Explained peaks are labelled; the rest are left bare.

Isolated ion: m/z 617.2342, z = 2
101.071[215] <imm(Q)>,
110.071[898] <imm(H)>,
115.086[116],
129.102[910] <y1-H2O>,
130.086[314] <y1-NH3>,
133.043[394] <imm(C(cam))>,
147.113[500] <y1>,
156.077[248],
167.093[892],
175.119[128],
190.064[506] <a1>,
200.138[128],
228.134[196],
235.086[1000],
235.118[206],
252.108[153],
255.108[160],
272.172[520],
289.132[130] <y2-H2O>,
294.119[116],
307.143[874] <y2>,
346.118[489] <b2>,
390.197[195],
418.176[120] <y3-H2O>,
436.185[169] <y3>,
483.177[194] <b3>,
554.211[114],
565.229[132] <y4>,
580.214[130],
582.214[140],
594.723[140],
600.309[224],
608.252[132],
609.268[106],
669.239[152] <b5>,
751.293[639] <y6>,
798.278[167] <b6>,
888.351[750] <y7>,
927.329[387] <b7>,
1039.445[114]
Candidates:
1) (+57.02)-C(+57.02)QHGEEEC(+57.02)K, 75%

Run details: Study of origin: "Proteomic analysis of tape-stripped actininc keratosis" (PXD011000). Organism: Homo sapiens. Sample conditions: material: skin stratum corneum (tape strip); clinical group: actinic keratosis lesion. The enzyme used for digestion was trypsin. Acquisition details: instrument Q Exactive, fragmentation HCD.